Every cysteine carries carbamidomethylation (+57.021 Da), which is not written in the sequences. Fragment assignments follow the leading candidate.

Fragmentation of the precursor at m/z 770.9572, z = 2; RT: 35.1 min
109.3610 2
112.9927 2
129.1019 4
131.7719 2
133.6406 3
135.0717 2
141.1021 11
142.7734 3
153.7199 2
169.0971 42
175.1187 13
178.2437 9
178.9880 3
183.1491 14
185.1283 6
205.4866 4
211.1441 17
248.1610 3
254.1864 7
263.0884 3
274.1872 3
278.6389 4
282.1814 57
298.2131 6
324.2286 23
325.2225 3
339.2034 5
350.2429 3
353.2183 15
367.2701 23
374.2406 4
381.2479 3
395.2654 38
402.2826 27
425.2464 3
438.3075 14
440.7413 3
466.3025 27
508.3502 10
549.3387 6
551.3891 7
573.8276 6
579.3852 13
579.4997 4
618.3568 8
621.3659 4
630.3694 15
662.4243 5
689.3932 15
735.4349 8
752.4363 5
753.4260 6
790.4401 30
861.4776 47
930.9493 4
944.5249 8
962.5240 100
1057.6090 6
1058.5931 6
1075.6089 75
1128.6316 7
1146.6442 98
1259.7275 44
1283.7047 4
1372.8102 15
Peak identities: 141.1021 = a2, 169.0971 = b2, 175.1187 = y1, 183.1491 = int. PI-CO, 185.1283 = int. IA, 211.1441 = int. PI, 254.1864 = a3, 274.1872 = y2, 282.1814 = b3, 298.2131 = int. IIA, 324.2286 = int. PII, 367.2701 = a4, 395.2654 = b4, 402.2826 = y3, 438.3075 = a5, 466.3025 = b5, 508.3502 = int. PIIAL, 551.3891 = a6, 573.8276 = y11(2+), 579.3852 = b6, 618.3568 = y5, 621.3659 = y12-H2O(2+), 630.3694 = y12(2+), 662.4243 = b7-H2O, 689.3932 = y6, 735.4349 = y14(2+), 790.4401 = y7, 861.4776 = y8, 962.5240 = y9, 1075.6089 = y10, 1128.6316 = y11-H2O, 1146.6442 = y11, 1259.7275 = y12, 1372.8102 = y13
First choice: APIIALTATATDKVR
Confidence in the match: 99%
Not ruled out: none
Mods: none
Molecular formula: C68H121N19O21
Calculated monoisotopic mass: 1539.8984 Da
Precursor neutral mass: 1539.900 Da
Residues the ladder does not order: T11-D12

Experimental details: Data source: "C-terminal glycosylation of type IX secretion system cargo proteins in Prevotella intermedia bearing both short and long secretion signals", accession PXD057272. The sample was sourced from Prevotella intermedia ATCC 25611 = DSM 20706. Recorded for this sample: strain: ATCC 25611; medium: brain-heart infusion and tryptic soy broth with hemin, vitamin K and cysteine; time: 24 h growth. Enzymatic digestion was performed using trypsin. The data come from Orbitrap Fusion Lumos.